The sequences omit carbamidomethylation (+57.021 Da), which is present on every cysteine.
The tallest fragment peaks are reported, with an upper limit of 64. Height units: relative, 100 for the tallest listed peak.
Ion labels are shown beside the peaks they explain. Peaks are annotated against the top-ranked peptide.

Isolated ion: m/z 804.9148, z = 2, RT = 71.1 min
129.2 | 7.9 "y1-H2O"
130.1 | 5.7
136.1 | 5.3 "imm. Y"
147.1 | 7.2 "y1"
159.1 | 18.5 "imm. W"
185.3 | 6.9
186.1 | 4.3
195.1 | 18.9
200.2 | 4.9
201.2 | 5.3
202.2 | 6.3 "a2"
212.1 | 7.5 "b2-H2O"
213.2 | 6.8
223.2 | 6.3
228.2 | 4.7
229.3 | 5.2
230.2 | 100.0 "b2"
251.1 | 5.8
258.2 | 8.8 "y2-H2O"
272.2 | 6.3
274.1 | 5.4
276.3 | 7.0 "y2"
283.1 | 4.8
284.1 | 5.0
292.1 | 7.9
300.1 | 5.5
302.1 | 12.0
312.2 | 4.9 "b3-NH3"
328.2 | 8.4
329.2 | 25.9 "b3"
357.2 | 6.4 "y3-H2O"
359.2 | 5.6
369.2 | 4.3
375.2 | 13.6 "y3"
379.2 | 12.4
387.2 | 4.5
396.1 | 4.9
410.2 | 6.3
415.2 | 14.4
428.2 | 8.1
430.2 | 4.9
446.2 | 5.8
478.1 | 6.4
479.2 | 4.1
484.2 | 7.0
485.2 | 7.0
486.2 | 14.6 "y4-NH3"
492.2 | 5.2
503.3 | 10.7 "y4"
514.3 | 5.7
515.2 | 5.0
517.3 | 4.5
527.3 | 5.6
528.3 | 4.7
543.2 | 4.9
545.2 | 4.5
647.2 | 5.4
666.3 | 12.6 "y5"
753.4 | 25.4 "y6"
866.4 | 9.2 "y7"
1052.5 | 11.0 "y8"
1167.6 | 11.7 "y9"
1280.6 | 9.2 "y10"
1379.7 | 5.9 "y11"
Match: TQVLDWISYQVEK
Estimated probability: 99%
Alternative assignments: none found
PTMs: none
Elemental formula: C74H113N17O23
Error: -2.8 ppm
Share of listed intensity explained: 55%
Cleavages seen: 11 of 12
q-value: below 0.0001
From protein: ETS-related transcription factor Elf-3 (ELF3, P78545)
Residues: 70-82
Species: Homo sapiens
Precursor neutral mass: 1607.815 Da
Residues the ladder does not order: T1-Q2

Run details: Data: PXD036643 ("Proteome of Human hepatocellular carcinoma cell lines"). The sample was obtained from Homo sapiens. The enzyme used for digestion was trypsin. Peptides were fragmented with HCD and the spectra were recorded on Q Exactive HF. Expect fragment mass errors of up to 0.5 m/z.